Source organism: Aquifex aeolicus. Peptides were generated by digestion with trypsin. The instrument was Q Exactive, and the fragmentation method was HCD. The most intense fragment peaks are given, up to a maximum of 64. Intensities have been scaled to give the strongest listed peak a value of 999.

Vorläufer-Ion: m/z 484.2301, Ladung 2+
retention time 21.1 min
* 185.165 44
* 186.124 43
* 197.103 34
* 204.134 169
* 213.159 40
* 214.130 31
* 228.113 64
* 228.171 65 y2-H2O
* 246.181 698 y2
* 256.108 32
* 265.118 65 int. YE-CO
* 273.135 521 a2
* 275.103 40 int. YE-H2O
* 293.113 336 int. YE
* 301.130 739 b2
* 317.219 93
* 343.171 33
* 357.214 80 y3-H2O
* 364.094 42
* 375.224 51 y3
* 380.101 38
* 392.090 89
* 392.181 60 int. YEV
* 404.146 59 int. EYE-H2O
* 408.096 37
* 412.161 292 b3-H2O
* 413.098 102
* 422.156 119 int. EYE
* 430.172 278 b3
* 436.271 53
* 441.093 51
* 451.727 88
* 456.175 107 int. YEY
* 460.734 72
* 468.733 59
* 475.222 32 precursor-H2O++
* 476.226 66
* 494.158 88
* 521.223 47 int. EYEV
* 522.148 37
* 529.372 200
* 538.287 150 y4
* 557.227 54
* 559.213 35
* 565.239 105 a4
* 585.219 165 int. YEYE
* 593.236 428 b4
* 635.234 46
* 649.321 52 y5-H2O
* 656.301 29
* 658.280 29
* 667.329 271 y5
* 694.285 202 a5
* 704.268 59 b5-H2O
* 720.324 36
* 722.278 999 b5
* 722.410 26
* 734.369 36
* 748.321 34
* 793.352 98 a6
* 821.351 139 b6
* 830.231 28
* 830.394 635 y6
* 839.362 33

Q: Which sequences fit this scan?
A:
1) HYEYEVK 0.99

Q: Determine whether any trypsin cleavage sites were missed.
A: No site was missed.